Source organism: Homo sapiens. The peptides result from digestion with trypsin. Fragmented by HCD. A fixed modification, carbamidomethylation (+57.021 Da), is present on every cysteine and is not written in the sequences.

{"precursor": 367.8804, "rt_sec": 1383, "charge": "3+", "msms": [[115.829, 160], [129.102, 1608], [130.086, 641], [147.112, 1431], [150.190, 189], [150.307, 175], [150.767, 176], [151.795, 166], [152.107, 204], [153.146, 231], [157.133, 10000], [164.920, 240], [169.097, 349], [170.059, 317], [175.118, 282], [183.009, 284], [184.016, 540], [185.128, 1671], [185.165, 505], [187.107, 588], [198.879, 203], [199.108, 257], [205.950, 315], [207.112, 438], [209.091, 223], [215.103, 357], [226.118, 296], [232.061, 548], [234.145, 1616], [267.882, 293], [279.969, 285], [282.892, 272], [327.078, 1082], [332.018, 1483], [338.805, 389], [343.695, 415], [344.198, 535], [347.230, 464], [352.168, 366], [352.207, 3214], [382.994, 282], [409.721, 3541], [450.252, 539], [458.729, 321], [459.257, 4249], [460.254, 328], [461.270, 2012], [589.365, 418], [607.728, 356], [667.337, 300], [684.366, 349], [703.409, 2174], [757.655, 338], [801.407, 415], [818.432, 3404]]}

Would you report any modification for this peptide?
No.

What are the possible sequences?
AIVDNKNLSK (very high, 99%)

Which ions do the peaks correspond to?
{"a2": 157.133, "y8^2": 459.257, "y7^2": 409.721, "y7": 818.432, "y6^2": 352.207, "y6": 703.409, "y4": 461.270, "b2": 185.128, "y2": 234.145, "y1-H2O": 129.102, "y1": 147.112, "y1-NH3": 130.086, "internal VD-CO": 187.107, "y8-H2O^2": 450.252, "y9^3": 344.198, "y3": 347.230, "y5": 589.365, "y6-NH3^2": 343.695, "y7-NH3": 801.407, "internal VD": 215.103}